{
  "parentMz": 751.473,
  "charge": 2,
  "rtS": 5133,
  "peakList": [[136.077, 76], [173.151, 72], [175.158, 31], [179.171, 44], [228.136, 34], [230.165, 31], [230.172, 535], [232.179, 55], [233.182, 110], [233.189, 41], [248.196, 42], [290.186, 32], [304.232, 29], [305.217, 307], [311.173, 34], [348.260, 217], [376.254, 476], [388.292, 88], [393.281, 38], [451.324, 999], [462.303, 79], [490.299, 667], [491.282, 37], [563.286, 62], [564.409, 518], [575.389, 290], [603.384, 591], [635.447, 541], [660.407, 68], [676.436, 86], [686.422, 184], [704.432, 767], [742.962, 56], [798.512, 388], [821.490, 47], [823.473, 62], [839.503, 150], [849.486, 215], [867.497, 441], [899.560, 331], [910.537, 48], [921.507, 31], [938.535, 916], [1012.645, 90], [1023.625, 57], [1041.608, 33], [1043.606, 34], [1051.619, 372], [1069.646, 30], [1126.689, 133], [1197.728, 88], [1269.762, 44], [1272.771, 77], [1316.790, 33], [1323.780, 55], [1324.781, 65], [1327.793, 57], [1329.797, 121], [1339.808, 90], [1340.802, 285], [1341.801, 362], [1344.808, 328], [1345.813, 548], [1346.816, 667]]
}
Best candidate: (tmtpro)-ANLTYAIK(tmtpro) (99%)
PTMs: a TMTpro tag on the N-terminus and a TMTpro tag on K8
Calculated mass: 1500.9161 Da
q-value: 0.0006
Protein: Translation initiation factor eIF2B subunit alpha (Eif2b1, Q99LC8)
Neutral mass: 1500.931 Da
Order taken from the database: none
Explained peaks: 451.324 [y1], 564.409 [y2], 635.447 [y3], 798.512 [y4], 899.560 [y5], 1012.645 [y6], 1126.689 [y7], 376.254 [b1], 490.299 [b2], 603.384 [b3], 704.432 [b4], 867.497 [b5], 938.535 [b6], 1051.619 [b7], 686.422 [b4-H2O], 849.486 [b5-H2O], 921.507 [b6-NH3], 348.260 [a1], 462.303 [a2], 575.389 [a3], 676.436 [a4], 839.503 [a5], 910.537 [a6], 1023.625 [a7], 742.962 [precursor-NH3++], 228.136 [internal NL], 136.077 [immonium Y], 305.217 [cleaved tag]

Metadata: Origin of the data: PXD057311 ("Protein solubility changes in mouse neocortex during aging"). The biological material was derived from Mus musculus. Conditions of this sample: run type: fraction series; material: neocortex; fraction: basic pH fraction 20. Proteolytic enzyme: trypsin. The spectra come from Orbitrap Exploris 480, and fragmentation was by HCD.